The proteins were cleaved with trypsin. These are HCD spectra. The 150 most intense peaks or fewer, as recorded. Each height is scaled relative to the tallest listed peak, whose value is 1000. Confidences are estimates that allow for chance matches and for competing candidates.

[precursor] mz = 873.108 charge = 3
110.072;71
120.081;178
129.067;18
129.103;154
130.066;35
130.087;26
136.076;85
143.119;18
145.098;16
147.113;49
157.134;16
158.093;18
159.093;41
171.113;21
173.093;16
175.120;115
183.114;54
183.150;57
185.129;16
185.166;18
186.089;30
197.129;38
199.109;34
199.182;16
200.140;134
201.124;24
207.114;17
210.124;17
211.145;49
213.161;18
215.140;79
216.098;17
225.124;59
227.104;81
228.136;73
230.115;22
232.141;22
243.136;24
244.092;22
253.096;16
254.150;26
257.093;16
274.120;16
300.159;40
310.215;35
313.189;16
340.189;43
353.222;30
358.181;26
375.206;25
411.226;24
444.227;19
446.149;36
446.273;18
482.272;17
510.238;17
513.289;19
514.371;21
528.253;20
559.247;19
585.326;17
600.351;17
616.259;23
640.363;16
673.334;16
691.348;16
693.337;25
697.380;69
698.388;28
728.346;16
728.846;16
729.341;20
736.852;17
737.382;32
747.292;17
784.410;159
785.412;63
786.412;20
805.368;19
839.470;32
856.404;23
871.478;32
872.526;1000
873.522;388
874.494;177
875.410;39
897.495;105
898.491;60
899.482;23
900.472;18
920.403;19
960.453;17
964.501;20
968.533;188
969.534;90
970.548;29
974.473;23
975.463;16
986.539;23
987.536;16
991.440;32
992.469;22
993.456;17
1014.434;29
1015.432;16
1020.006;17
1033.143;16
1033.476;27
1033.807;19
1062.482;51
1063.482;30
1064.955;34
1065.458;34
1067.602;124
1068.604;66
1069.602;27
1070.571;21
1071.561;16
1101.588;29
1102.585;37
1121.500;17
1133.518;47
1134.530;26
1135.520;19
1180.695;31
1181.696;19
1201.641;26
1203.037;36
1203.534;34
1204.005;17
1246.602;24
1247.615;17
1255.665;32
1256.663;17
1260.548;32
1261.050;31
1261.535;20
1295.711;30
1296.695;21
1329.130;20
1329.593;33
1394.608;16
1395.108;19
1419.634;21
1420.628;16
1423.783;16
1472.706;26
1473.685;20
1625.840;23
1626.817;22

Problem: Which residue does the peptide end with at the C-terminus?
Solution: Arginine, R.

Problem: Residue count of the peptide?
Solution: The peptide is 25 residues long.

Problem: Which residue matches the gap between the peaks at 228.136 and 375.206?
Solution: The residue mass of phenylalanine (F) is 147.068, which matches the gap of 147.070.

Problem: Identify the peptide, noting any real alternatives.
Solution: QVFSTQMGLSDQDIVALSGGHTLGR (99%)

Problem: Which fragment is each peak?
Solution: 110.072 immonium H, 120.081 immonium F, 143.119 int(GL-CO), 157.134 int(AL-CO), 158.093 y1-NH3, 171.113 int(GL), 175.120 y1, 183.114 int(LS-H2O), 185.129 int(AL), 185.166 int(IV-CO), 197.129 int(TL-H2O), 200.140 a2, 201.124 int(LS), 210.124 b2-H2O, 213.161 int(IV), 215.140 int(TL), 216.098 int(DQ-CO), 228.136 b2, 230.115 int(TQ), 232.141 y2, 244.092 int(DQ), 340.189 y7-H2O^2+, 358.181 b3-NH3, 375.206 b3, 444.227 b4-H2O, 446.273 y4, 640.363 y6, 673.334 b6-H2O, 691.348 b6, 697.380 y7, 698.388 y7 isotope, 784.410 y8, 785.412 y8 isotope, 786.412 y8 2nd isotope, 805.368 b7-NH3, 897.495 y9, 898.491 y9 isotope, 968.533 y10, 969.534 y10 isotope, 974.473 b9-H2O, 975.463 b9-NH3, 1067.602 y11, 1068.604 y11 isotope, 1069.602 y11 2nd isotope, 1180.695 y12, 1181.696 y12 isotope, 1295.711 y13, 1419.634 b13-H2O, 1420.628 b13-H2O isotope, 1423.783 y14, 1625.840 y16